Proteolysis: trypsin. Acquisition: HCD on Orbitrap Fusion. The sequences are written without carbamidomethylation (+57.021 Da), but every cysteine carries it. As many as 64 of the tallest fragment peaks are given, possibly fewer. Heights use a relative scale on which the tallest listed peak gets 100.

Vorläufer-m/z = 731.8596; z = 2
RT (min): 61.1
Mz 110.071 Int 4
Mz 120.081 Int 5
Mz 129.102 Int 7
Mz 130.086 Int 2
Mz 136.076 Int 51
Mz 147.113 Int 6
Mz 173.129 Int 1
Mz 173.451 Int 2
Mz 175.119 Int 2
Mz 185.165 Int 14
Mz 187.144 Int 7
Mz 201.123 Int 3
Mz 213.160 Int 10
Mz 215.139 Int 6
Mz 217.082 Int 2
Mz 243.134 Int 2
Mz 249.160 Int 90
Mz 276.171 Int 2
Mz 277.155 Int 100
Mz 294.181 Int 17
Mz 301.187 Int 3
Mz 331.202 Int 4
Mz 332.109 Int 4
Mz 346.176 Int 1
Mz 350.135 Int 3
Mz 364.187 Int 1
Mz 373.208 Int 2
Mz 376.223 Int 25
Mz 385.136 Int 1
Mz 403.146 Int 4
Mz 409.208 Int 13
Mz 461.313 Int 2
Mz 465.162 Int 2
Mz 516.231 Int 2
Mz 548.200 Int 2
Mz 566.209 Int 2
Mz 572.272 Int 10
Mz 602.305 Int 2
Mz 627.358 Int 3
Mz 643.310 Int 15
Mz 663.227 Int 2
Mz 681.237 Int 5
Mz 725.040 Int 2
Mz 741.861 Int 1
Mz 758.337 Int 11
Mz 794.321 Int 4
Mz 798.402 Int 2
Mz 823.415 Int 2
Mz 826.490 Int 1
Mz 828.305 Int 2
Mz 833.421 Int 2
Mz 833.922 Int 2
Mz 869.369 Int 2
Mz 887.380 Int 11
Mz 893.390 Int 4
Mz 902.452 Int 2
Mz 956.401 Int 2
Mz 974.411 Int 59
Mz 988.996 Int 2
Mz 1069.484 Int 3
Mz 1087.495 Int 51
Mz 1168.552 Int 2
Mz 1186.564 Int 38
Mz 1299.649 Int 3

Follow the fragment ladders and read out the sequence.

Taking the precursor at m/z 731.8596 with its charge of 2+, we get a neutral mass of 1461.705 Da.

y fragments, read from the C-terminus, starting with one water and one proton (19.018):
y1 147.113: +128.095 = K
y2 294.181: +147.068 = F
y3 409.208: +115.027 = D
y4 572.272: +163.064 = Y
y5 643.310: +71.038 = A
y6 758.337: +115.027 = D
y7 887.380: +129.043 = E
y8 974.411: +87.031 = S
y9 1087.495: +113.084 = L/I
y10 1186.564: +99.069 = V
y11 1299.649: +113.085 = L/I
Step from the final y ion to the whole peptide (MH+): 163.06 = Y

Start at 1.007 (a proton) and follow the b series from the N-terminus:
b2 277.155: +276.148 = perhaps L/I + Y (order unknown)
b3 376.223: +99.068 = V

Spectrum assigned to YLVLSEDAYDFK (calc. 1461.703 Da). The mass differences alone cannot distinguish L from I.

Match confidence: secure, 99%
Fragment assignments: 120.081 (immonium F); 129.102 (y1-H2O); 130.086 (y1-NH3); 136.076 (immonium Y); 147.113 (y1); 173.129 (internal LS-CO); 185.165 (internal LV-CO); 201.123 (internal LS); 213.160 (internal LV); 217.082 (internal SE); 249.160 (a2); 276.171 (y2-H2O); 277.155 (b2); 294.181 (y2); 332.109 (internal SED); 350.135 (internal DAY); 376.223 (b3); 403.146 (internal SEDA); 409.208 (y3); 465.162 (internal DAYD); 572.272 (y4); 643.310 (y5); 758.337 (y6); 869.369 (y7-H2O); 887.380 (y7); 956.401 (y8-H2O); 974.411 (y8); 1069.484 (y9-H2O); 1087.495 (y9); 1168.552 (y10-H2O); 1186.564 (y10); 1299.649 (y11)